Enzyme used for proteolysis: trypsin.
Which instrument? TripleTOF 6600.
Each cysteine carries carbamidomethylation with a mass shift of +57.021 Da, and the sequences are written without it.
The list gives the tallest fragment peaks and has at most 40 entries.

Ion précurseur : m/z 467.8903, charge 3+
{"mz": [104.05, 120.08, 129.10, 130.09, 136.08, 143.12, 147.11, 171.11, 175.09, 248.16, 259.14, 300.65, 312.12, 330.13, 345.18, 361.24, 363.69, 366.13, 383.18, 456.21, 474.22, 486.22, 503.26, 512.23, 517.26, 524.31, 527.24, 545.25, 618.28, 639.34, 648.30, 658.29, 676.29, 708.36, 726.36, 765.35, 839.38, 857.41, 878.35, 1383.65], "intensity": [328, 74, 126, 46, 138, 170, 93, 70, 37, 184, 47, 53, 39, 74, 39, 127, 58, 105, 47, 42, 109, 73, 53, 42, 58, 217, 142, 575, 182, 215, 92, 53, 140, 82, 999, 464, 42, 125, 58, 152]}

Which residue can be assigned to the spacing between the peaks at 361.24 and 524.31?
A residue mass of 163.06, that of tyrosine (Y), matches the observed gap of 163.07.

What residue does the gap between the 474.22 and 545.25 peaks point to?
Difference 71.03, in line with alanine (A) (residue mass 71.04).

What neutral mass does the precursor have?
1400.649 Da. Working: subtract the proton mass 1.00728 from the m/z, then multiply by 3.

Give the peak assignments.
y1 = 147.11; y2 = 248.16; y3 = 361.24; y4 = 524.31; y5 = 639.34; y6 = 726.36; y6^2 = 363.69; y7 = 857.41; b3 = 345.18; b4 = 474.22; b5 = 545.25; b6 = 676.29; b8 = 878.35; y1-18 = 129.10; y1-17 = 130.09; y6-18 = 708.36; b4-18 = 456.21; b5-18 = 527.24; b6-18 = 658.29; a5 = 517.26; a6 = 648.30; internal-EEA-18 = 312.12; internal-EEA = 330.13; internal-SDY = 366.13; imm. M = 104.05; imm. Y = 136.08

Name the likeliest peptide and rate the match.
SKEEAMSDYITK
Confidence: confident

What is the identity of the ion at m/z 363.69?
mz=363.69; ion=y6^2; description=the last 6 residues (SDYITK), charge 2+